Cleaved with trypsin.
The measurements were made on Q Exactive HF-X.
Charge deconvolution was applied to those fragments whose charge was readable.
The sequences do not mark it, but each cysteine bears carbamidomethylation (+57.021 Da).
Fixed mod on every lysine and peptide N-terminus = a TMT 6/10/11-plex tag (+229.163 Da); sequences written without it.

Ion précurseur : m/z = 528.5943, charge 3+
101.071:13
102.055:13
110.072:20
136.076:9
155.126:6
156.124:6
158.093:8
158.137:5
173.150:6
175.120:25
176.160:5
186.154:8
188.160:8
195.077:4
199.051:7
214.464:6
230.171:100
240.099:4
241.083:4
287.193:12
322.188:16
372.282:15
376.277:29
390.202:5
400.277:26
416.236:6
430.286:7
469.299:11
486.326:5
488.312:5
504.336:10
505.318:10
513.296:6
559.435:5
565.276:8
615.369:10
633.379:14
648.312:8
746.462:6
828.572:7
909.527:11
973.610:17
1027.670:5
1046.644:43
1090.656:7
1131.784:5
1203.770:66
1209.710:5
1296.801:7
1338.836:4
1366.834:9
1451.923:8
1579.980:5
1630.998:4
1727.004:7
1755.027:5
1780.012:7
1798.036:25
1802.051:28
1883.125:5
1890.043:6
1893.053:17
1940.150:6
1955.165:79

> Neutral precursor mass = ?
The expression (m/z − 1.00728) × 3 evaluates to 1582.761 Da.

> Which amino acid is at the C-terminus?
R, arginine.

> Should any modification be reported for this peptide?
Yes, it is modified: oxidation on M7.

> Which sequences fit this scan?
GISQEQM[+15.9949]NEFR - 99%

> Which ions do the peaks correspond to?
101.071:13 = Q immonium
102.055:13 = E immonium
110.072:20 = ?
136.076:9 = ?
155.126:6 = ?
156.124:6 = ?
158.093:8 = y1-NH3+
158.137:5 = ?
173.150:6 = ?
175.120:25 = y1+
176.160:5 = ?
186.154:8 = ?
188.160:8 = ?
195.077:4 = ?
199.051:7 = ?
214.464:6 = ?
230.171:100 = tag ion
240.099:4 = ?
241.083:4 = ?
287.193:12 = b1+
322.188:16 = y2+
372.282:15 = a2+
376.277:29 = ?
390.202:5 = ?
400.277:26 = b2+
416.236:6 = ?
430.286:7 = ?
469.299:11 = b3-H2O+
486.326:5 = ?
488.312:5 = ?
504.336:10 = ?
505.318:10 = ?
513.296:6 = ?
559.435:5 = ?
565.276:8 = y4+
615.369:10 = b4+
633.379:14 = ?
648.312:8 = y5-CH4SO+
746.462:6 = ?
828.572:7 = ?
909.527:11 = ?
973.610:17 = ?
1027.670:5 = ?
1046.644:43 = ?
1090.656:7 = ?
1131.784:5 = ?
1203.770:66 = ?
1209.710:5 = ?
1296.801:7 = ?
1338.836:4 = ?
1366.834:9 = ?
1451.923:8 = ?
1579.980:5 = ?
1630.998:4 = ?
1727.004:7 = ?
1755.027:5 = ?
1780.012:7 = ?
1798.036:25 = ?
1802.051:28 = ?
1883.125:5 = ?
1890.043:6 = ?
1893.053:17 = ?
1940.150:6 = ?
1955.165:79 = ?

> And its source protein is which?
Alpha-actinin-1 (ACTN1, P12814), residues 742 to 752.